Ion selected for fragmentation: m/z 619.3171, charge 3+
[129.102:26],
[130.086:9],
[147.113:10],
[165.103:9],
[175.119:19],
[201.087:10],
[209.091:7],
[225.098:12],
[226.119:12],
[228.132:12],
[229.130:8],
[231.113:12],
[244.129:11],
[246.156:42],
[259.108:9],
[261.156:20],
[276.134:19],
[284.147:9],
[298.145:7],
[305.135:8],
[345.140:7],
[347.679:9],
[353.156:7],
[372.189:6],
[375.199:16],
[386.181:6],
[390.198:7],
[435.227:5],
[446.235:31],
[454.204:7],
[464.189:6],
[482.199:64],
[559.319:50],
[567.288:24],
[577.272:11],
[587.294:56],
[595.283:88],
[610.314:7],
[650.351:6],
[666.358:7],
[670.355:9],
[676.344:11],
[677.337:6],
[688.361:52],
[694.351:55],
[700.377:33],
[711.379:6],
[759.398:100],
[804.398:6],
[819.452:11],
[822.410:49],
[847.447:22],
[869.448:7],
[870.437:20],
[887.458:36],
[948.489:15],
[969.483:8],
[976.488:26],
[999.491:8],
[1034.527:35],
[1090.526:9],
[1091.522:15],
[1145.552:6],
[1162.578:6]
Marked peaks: 175.119 -> y(1) +R, 246.156 -> y(2) +A, 375.199 -> y(3) +E, 446.235 -> y(4) +A, 559.319 -> y(5) +L, 688.361 -> y(6) +E, 759.398 -> y(7) +A, 887.458 -> y(8) +Q, 1034.527 -> y(9) +F, 1162.578 -> y(10) +Q, 225.098 -> b(2) +HS, 353.156 -> b(3) +Q, 482.199 -> b(4) +E, 595.283 -> b(5) +I, 298.145 -> b(5)++, 694.351 -> b(6) +V, 347.679 -> b(6)++, 822.410 -> b(7) +Q, 969.483 -> b(8) +F, 229.130 -> y(2)-NH3, 670.355 -> y(6)-H2O, 869.448 -> y(8)-H2O, 870.437 -> y(8)-NH3, 435.227 -> y(8)-H2O++, 1145.552 -> y(10)-NH3, 464.189 -> b(4)-H2O, 577.272 -> b(5)-H2O, 676.344 -> b(6)-H2O, 804.398 -> b(7)-H2O, 454.204 -> a(4), 567.288 -> a(5), 666.358 -> a(6), 201.087 -> internal AE, 228.132 -> internal VQ, 276.134 -> internal QF, 345.140 -> internal SQE
Best hit: HSQEIVQFQAELAEAR
Certainty: confident, 99%
Elemental formula: C80H126N24O27
Mass error: +3.8 ppm
Matched intensity: 69%
From protein: Golgin A3 (GOLGA3, A0A8C0PBI3)
Neutral mass: 1854.929 Da
Residues the ladder does not order: H1-S2
Likely also present: RAPFDLFENK (2+, m/z 618.82): 147.113 -> y(1), 261.156 -> y(2), 390.198 -> y(3), 587.294 -> b(5), 650.351 -> y(5), 700.377 -> b(6), 847.447 -> b(7), 976.488 -> b(8), 1090.526 -> b(9)

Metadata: Organism(s): Canis lupus familiaris. The sample: strain: MDCK; material: cells; genotype: FLAG-tagged ASK1 stable expression with tetracycline-inducible Scrib shRNA; extract: biotin switch, anti-FLAG immunoprecipitation of ASK1, trypsin digest. Proteolysis was carried out with trypsin. Data acquired on Q Exactive.